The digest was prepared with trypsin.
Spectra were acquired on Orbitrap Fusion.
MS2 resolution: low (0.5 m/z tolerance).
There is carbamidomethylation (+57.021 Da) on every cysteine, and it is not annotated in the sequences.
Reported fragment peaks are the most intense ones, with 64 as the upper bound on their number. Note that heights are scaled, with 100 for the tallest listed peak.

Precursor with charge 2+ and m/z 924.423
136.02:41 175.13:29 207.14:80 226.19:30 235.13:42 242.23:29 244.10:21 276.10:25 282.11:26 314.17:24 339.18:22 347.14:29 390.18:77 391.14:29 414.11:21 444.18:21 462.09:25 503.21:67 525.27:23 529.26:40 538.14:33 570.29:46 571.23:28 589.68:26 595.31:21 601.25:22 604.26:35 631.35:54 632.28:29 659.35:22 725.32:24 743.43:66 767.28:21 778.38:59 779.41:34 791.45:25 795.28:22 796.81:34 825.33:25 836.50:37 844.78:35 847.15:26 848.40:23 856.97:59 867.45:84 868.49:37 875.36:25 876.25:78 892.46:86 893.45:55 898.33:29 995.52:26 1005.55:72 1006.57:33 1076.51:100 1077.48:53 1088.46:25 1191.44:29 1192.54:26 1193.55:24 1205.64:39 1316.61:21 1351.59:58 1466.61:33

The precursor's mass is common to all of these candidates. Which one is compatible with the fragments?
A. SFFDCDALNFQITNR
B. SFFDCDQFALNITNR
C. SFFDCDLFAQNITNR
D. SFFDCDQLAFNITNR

Candidate A. The counts of b and y ions that match are 12 for A, 8 for B, 8 for C and 8 for D.

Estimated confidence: 99%
Peaks accounted for: 175.13 (y1 +R); 390.18 (y3 +TN); 631.35 (y5 +QI); 778.38 (y6 +F); 892.46 (y7 +N); 1005.55 (y8 +L); 1076.51 (y9 +A); 1191.44 (y10 +D); 1351.59 (y11 +C); 1466.61 (y12 +D); 235.13 (b2 +SF); 875.36 (y7-NH3); 825.33 (b7-H2O); 207.14 (a2); 503.21 (y4 or y8^2); 391.14 (y3 isotope); 632.28 (y5 isotope); 779.41 (y6 isotope); 893.45 (y7 isotope); 1006.57 (y8 isotope); 1077.48 (y9 isotope); 1192.54 (y10 isotope)